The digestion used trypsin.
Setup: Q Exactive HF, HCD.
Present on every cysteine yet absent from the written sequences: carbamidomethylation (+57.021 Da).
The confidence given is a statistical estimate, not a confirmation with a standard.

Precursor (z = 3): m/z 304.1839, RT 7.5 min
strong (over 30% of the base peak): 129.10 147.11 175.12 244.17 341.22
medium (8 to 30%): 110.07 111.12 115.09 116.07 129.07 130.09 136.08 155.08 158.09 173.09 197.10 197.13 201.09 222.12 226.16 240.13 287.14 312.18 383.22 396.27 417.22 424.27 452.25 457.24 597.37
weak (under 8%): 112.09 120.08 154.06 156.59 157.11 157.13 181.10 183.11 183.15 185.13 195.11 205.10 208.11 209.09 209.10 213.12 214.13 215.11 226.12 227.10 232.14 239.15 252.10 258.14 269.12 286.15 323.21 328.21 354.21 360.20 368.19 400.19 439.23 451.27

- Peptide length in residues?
  A total of 8 residues.

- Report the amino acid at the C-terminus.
  Lysine, i.e. K.

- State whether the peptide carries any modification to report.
  The answer is no.

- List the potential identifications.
  IAEKQPPK (99%)

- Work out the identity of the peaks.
  y1 = 147.11, y2 = 244.17, y3 = 341.22, y5 = 597.37, b2 = 185.13, y1-H2O = 129.10, y1-NH3 = 130.09, y2-H2O = 226.16, y3-H2O = 323.21, y4-H2O = 451.27, y4-NH3 = 452.25, b4-NH3++ = 213.12, a2 = 157.13, internal KQP = 354.21, internal AEKQ = 457.24